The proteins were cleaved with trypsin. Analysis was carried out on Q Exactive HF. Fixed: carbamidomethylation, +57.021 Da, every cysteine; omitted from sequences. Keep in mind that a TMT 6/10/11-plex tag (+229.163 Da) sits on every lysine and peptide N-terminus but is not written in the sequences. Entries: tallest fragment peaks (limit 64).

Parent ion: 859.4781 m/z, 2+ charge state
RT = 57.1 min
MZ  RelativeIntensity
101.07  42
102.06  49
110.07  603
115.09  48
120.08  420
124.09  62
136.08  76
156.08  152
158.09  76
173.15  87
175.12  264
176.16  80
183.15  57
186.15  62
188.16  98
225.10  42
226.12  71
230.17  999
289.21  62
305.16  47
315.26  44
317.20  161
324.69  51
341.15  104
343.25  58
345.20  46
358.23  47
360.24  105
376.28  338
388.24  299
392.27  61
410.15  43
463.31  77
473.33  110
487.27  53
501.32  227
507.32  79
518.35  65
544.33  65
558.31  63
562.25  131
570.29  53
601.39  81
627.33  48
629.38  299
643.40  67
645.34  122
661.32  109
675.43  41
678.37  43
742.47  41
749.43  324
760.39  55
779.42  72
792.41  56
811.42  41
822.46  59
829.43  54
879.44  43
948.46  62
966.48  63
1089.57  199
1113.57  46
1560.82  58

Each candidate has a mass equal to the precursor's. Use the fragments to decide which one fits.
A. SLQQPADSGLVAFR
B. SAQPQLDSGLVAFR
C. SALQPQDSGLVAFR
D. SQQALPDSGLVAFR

SALQPQDSGLVAFR, choice C. Number of matched b and y ions: 4 for A, 5 for B, 8 for C and 4 for D.

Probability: 99%
Marked peaks:
intact tag	230.17
immonium F	120.08
y7	749.43
b4	629.38
b2	388.24
y1	175.12
b3	501.32
y10	1089.57
b1	317.20
a3	473.33
a2	360.24
internal-PQD	341.15
a4	601.39
y1-NH3	158.09
a1	289.21
y2-NH3	305.16
b9	1113.57
immonium Q	101.07